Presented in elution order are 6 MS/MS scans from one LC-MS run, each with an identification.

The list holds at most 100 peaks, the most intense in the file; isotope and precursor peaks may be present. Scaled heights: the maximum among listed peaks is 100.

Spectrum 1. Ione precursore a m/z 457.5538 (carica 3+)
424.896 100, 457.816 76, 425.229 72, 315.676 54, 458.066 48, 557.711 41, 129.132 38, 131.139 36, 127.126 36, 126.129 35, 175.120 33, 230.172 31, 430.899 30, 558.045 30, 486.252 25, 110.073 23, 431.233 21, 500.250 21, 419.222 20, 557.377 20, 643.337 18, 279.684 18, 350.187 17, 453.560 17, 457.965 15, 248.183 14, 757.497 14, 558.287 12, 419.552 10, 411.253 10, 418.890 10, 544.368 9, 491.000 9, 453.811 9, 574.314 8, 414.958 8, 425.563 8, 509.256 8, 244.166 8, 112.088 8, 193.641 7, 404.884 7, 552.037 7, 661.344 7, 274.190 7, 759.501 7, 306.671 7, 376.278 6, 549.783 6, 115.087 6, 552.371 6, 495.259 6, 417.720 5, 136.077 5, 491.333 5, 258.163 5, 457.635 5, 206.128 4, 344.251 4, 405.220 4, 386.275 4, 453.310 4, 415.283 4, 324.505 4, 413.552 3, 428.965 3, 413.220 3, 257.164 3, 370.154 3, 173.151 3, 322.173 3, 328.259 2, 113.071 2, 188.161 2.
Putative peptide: (+229.16)-REDS(+79.97)YHVR
Conf.: 0.99
Share of listed intensity explained: 51%
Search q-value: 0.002
Protein match: Dual specificity protein kinase CLK2 (CLK2, P49760)
Protein positions: 47-54
Organism: Homo sapiens
Order not fixed by the main ion series: none
Fragment assignments: y(1)+ 175.120; y(2)+ 274.190; y(3)+ 411.253; y(3)++ 206.128; y(4)+ 574.314; b(1)+ 386.275; b(1)++ 193.641; b(2)++ 258.163; b(3)++ 315.676; y(2)-NH3+ 257.164; y(5)-H3PO4+ 643.337; y(5)-H3PO4++ 322.173; b(3)-H2O++ 306.671; b(4)-H3PO4++ 350.187; b(6)-H3PO4++ 500.250; b(7)-H3PO4++ 549.783; parent-H3PO4+++ 424.896; Imm-H 110.073; Imm-R-NH3 112.088; Imm-Y 136.077; cleaved tag 230.172; tag reporter 126.129; tag reporter 127.126; tag reporter 129.132; tag reporter 131.139; parent-H3PO4+++ isotope 425.229; parent-H3PO4+++ 2nd isotope 425.563

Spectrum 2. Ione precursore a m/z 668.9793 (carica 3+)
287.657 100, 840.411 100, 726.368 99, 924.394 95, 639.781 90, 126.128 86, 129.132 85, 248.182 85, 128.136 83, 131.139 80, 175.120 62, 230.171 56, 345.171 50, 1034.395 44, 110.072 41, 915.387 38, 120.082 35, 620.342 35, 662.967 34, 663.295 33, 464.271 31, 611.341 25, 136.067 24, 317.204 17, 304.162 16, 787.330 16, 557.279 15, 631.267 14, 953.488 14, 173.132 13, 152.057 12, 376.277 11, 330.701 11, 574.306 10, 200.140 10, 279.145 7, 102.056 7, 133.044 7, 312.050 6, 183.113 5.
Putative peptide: [+229.1629]-SFFDNISC[+58.0055]DDNRER
Conf.: 0.90
Protein match: Protein LSM14 homolog A (LSM14A, Q8ND56)
Protein positions: 368-381
Organism: Homo sapiens
Fragment assignments: y(1)+ 175.120; y(2)+ 304.162; y(4)+ 574.306; y(4)++ 287.657; y(5)++ 345.171; b(1)+ 317.204; b(2)+ 464.271; b(3)+ 611.341; b(4)+ 726.368; b(5)+ 840.411; b(6)+ 953.488; y(4)-NH3+ 557.279; y(4)-NH3++ 279.145; y(6)-NH3+ 787.330; y(8)-H2O+ 1034.395; y(10)-H2O++ 631.267; parent-H2O+++ 662.967; Imm-E 102.056; Imm-F 120.082; cleaved tag 230.171; tag reporter 126.128; tag reporter 128.136; tag reporter 129.132; tag reporter 131.139; parent-H2O+++ isotope 663.295

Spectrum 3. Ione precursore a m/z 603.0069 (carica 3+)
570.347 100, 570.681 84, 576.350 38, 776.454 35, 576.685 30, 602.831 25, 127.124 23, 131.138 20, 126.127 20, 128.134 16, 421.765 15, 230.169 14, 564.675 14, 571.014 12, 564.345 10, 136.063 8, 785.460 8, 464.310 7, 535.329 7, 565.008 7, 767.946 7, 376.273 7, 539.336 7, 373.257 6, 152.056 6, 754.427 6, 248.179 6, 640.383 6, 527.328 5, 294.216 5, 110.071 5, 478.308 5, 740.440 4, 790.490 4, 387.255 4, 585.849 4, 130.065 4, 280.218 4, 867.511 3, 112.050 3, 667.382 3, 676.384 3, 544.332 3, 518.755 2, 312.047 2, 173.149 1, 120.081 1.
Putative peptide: (+229.16)-K(+229.16)WS(+79.97)LNTYK(+229.16)
Conf.: 0.99
Share of listed intensity explained: 59%
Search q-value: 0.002
Protein match: Arfaptin-1 (ARFIP1, P53367)
Protein positions: 130-137
Organism: Homo sapiens
Order not fixed by the main ion series: none
Fragment assignments: y(1)+ 376.273; y(2)+ 539.336; y(3)+ 640.383; y(4)+ 754.427; y(5)+ 867.511; b(1)++ 294.216; b(2)++ 387.255; b(3)-H3PO4++ 421.765; b(4)-H3PO4++ 478.308; b(5)-H3PO4++ 535.329; b(6)-H3PO4++ 585.849; b(7)-H3PO4++ 667.382; parent-H3PO4+++ 570.347; cleaved tag 230.169; tag reporter 126.127; tag reporter 127.124; tag reporter 128.134; tag reporter 131.138; parent-H3PO4+++ isotope 570.681; parent-H3PO4+++ 2nd isotope 571.014

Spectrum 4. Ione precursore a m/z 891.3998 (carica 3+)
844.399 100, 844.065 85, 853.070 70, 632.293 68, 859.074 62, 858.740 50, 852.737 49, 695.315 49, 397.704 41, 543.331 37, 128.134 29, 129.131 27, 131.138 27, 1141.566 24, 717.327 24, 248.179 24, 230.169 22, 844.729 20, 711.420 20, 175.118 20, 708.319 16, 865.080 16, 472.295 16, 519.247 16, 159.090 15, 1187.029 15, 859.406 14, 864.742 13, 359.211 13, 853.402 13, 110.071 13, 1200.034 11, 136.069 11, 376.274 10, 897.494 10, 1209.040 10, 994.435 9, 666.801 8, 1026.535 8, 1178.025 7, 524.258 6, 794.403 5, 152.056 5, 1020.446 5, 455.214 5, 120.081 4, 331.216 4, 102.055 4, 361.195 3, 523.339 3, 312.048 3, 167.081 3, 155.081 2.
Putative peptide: (+229.16)-ELAPAWEDTS(+79.97)PEQDNRYWR
Conf.: 0.99
Share of listed intensity explained: 50%
Protein match: Microtubule-associated protein 1A (MAP1A, P78559)
Protein positions: 1666-1684
Organism: Homo sapiens
Order not fixed by the main ion series: P4-A5, T9-S10, P11-E12, N15-R16
Fragment assignments: y(1)+ 175.118; y(2)+ 361.195; y(3)+ 524.258; y(5)+ 794.403; y(5)++ 397.704; y(6)++ 455.214; y(7)++ 519.247; y(9)++ 632.293; b(1)+ 359.211; b(2)+ 472.295; b(3)+ 543.331; b(5)+ 711.420; b(6)+ 897.494; b(7)+ 1026.535; b(8)+ 1141.566; y(10)-H3PO4++ 666.801; y(11)-H3PO4++ 717.327; a(1)+ 331.216; parent-H3PO4+++ 858.740; Imm-E 102.055; Imm-W 159.090; cleaved tag 230.169; tag reporter 128.134; tag reporter 129.131; tag reporter 131.138; parent-H3PO4+++ isotope 859.074; parent-H3PO4+++ 2nd isotope 859.406

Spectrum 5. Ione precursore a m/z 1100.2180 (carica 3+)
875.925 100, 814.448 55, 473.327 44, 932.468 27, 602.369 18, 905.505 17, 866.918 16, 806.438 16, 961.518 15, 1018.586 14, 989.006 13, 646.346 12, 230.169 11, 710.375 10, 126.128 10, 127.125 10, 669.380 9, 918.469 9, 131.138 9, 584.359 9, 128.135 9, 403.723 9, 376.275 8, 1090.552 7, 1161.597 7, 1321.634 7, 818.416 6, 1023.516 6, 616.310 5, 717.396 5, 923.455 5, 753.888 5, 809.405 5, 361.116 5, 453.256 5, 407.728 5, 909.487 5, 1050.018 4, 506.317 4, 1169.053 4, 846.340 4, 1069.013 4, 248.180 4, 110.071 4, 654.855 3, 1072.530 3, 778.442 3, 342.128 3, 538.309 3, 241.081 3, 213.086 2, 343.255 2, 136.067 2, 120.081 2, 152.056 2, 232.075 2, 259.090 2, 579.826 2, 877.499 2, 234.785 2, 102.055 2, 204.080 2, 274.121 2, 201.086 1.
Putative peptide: [+229.1629]-LYYHVLGTDQSEDILC[+58.0055]AEFPDEPK[+229.1629]
Conf.: 0.90
Protein match: Prolyl endopeptidase (PREP, P48147)
Protein positions: 210-233
Organism: Homo sapiens
Fragment assignments: y(1)+ 376.275; y(2)+ 473.327; y(3)+ 602.369; y(4)+ 717.396; y(5)+ 814.448; y(5)++ 407.728; y(6)+ 961.518; y(7)+ 1090.552; y(8)+ 1161.597; b(1)+ 343.255; b(2)+ 506.317; b(3)+ 669.380; b(4)+ 806.438; b(4)++ 403.723; b(5)+ 905.505; b(5)++ 453.256; b(6)+ 1018.586; b(7)++ 538.309; b(9)++ 646.346; b(10)++ 710.375; b(11)++ 753.888; b(12)++ 818.416; b(13)++ 875.925; b(14)++ 932.468; b(15)++ 989.006; y(3)-H2O+ 584.359; b(8)-H2O++ 579.826; b(12)-H2O++ 809.405; b(13)-H2O++ 866.918; b(14)-H2O++ 923.455; a(4)+ 778.442; internal AE 201.086; internal PD 213.086; internal PDE 342.128; Imm-E 102.055; Imm-H 110.071; Imm-F 120.081; cleaved tag 230.169; tag reporter 126.128; tag reporter 127.125; tag reporter 128.135; tag reporter 131.138

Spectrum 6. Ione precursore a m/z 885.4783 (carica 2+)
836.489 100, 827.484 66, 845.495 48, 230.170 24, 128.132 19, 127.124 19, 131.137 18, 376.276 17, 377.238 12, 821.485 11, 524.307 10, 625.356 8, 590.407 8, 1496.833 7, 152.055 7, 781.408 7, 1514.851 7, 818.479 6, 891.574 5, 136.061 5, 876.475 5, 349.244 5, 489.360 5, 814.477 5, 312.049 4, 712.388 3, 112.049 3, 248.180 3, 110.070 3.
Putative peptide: (+229.16)-FFTSS(+79.97)TSLTLK(+229.16)
Conf.: 0.95
Share of listed intensity explained: 60%
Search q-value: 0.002
Protein match: Nuclear pore complex protein Nup88 (NUP88, Q99567)
Protein positions: 164-174
Organism: Homo sapiens
Order not fixed by the main ion series: T6-L8
Fragment assignments: y(1)+ 376.276; y(2)+ 489.360; y(3)+ 590.407; y(6)+ 891.574; b(1)+ 377.238; b(2)+ 524.307; b(3)+ 625.356; b(4)+ 712.388; b(5)-H3PO4+ 781.408; a(1)+ 349.244; parent-H3PO4++ 836.489; parent-H2O++ 876.475; cleaved tag 230.170; tag reporter 127.124; tag reporter 128.132; tag reporter 131.137

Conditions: Material from Homo sapiens was analysed. The study compares two structurally related multi-kinase inhibitors, foretinib and cabozantinib, in lung cancer cells to explain their different anticancer activity. This dataset holds IMAC phosphoproteomics of H1155 cells treated with either drug or DMSO in duplicate, with all six samples combined in one TMT 6-plex pool and split into fractions. Experimental condition: strain: NCI-H1155; material: cells; health: lung cancer cell line; dose: 1 µM; time: 3 h; extract: IMAC phosphopeptide enrichment; tmt channels: DMSO vehicle, foretinib, cabozantinib (duplicates each). Proteins were proteolysed with trypsin. Measured on Q Exactive.